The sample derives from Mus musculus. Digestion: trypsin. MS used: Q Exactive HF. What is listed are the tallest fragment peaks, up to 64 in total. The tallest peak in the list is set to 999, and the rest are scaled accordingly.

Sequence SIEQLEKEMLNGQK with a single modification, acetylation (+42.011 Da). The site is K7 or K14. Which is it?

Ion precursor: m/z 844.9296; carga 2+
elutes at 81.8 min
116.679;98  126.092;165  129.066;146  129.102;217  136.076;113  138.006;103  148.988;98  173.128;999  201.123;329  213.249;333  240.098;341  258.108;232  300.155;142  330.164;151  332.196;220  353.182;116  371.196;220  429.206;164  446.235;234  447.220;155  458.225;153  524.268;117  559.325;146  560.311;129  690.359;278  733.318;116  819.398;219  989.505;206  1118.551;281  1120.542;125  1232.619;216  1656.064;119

The evidence from y3 at 332.196, y4 at 446.235 and y6 at 690.359 fits K7 and not K14. Modified at K7: SIEQLEK(ac)EMLNGQK.

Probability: 0.99
Peaks accounted for: 126.092: imm. K(ac)-NH3, 129.102: y1-H2O, 173.128: a2, 201.123: b2, 240.098: int. EQ-H2O, 258.108: int. EQ, 300.155: int. EK(ac), 330.164: b3, 332.196: y3, 429.206: y4-NH3, 446.235: y4, 458.225: b4, 559.325: y5, 690.359: y6, 819.398: y7, 989.505: y8, 1118.551: y9